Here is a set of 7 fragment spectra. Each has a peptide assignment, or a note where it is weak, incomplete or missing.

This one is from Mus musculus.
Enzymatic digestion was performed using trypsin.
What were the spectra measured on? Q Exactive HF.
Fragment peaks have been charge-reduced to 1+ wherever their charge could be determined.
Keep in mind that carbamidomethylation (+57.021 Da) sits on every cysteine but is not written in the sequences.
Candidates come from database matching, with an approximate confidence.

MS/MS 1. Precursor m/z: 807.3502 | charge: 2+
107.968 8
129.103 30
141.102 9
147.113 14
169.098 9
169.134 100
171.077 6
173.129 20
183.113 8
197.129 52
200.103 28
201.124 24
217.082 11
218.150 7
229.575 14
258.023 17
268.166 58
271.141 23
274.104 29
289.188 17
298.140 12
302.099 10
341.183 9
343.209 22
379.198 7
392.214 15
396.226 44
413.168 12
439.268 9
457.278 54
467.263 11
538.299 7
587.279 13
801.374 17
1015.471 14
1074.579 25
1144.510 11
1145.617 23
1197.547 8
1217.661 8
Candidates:
  ADDPAEDVDVEDAPR (prob. 90%)
Modifications: none; Elemental formula: C65H100N18O30; Intensity explained: 15%; Cleavages seen: 6 of 14; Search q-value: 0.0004
Peak annotations: 274.104: a3, 302.099: b3, 343.209: y3, 587.279: y5, 801.374: y7, 1015.471: y9, 1144.510: y10, 1197.547: y11-H2O

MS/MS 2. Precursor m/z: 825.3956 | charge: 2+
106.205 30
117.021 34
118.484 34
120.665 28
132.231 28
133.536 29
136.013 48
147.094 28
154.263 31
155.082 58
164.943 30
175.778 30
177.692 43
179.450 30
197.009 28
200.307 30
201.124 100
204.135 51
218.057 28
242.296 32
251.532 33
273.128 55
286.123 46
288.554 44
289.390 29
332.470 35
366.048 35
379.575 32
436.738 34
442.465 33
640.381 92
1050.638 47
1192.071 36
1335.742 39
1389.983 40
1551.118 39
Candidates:
  LSHLQAELDEM[Oxidation]YGK (prob. 60%)
Peak annotations: 201.124: b2, 204.135: y2

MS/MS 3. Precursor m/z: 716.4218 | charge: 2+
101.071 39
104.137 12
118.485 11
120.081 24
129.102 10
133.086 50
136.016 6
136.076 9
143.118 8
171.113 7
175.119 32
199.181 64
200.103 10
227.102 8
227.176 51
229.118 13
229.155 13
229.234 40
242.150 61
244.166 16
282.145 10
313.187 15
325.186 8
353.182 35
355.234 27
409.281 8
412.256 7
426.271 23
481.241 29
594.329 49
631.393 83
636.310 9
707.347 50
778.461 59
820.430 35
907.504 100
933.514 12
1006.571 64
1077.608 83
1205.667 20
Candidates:
  ILQAVEFPFLVR (prob. 99%)
Modifications: none; Elemental formula: C70H110N16O16; Intensity explained: 70%; Cleavages seen: 7 of 11; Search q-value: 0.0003
Peak annotations: 101.071: immonium Q, 120.081: immonium F, 143.118: int. AV-CO, 171.113: int. AV, 175.119: y1, 199.181: a2, 200.103: int. QA, 227.176: b2, 229.118: int. VE, 242.150: int. LQ, 313.187: int. LQA, 355.234: b3, 412.256: int. LQAV, 426.271: b4, 594.329: y10-H2O++, 631.393: y5, 778.461: y6, 907.504: y7, 1006.571: y8, 1077.608: y9, 1205.667: y10

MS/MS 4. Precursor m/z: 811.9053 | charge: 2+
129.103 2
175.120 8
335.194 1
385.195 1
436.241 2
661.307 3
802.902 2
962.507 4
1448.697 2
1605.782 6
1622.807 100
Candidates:
  GGNRFEPYSNPTKR (prob. 60%)
Peak annotations: 175.120: y1, 385.195: b4, 661.307: b6, 802.902: parent-H2O++, 962.507: y8, 1448.697: b13, 1622.807: parent

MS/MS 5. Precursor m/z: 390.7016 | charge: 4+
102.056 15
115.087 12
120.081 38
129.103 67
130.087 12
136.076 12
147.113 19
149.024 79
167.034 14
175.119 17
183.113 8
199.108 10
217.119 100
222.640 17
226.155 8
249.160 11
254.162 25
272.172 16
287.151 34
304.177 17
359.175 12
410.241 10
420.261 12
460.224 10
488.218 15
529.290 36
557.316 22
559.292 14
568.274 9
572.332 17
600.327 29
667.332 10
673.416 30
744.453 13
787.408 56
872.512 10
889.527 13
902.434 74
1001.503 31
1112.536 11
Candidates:
  VKAMEVDTEERPR (prob. 99%)
Modifications: none; Elemental formula: C64H110N20O23S; Intensity explained: 30%; Cleavages seen: 6 of 12; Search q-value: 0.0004
Peak annotations: 102.056: immonium E, 175.119: y1, 254.162: y2-H2O, 272.172: y2, 460.224: int. KAME, 557.316: y4, 559.292: b5, 787.408: y6, 902.434: y7, 1001.503: y8, 1112.536: y9-H2O

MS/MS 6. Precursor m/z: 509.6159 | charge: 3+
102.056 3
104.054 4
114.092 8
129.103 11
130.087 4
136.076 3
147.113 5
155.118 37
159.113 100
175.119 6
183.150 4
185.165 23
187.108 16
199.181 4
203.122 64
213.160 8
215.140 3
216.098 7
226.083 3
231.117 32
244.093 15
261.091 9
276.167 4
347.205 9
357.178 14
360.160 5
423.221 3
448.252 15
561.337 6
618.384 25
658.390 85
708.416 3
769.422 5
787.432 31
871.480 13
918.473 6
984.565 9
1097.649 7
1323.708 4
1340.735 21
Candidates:
  SVNELIYKRGYGK (prob. 99%)
Modifications: none; Elemental formula: C69H111N19O20; Intensity explained: 34%; Cleavages seen: 7 of 12; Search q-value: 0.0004
Peak annotations: 102.056: immonium E, 129.103: y1-H2O, 130.087: y1-NH3, 136.076: immonium Y, 147.113: y1, 159.113: a2, 187.108: b2, 357.178: int. NEL, 708.416: y6, 871.480: y7, 984.565: y8, 1097.649: y9, 1323.708: b11, 1340.735: y11

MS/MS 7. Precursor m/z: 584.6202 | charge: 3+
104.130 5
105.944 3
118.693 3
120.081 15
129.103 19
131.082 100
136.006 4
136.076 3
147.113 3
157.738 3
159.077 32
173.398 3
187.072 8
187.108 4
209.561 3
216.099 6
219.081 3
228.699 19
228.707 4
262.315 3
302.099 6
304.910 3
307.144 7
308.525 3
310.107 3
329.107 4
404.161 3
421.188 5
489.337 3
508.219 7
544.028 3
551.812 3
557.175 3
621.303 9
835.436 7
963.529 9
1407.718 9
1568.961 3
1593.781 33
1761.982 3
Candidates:
  SAGEDVTEKTLLSNCK (prob. 99%)
Modifications: only the fixed ones; Elemental formula: C71H122N20O29S; Intensity explained: 72%; Cleavages seen: 10 of 15; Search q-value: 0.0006
Peak annotations: 129.103: y1-H2O, 131.082: a2, 147.113: y1, 159.077: b2, 187.072: int. GE, 216.099: b3, 302.099: int. GED, 307.144: y2, 404.161: y3-NH3, 421.188: y3, 508.219: y4, 621.303: y5, 835.436: y7, 963.529: y8, 1407.718: y12, 1593.781: y14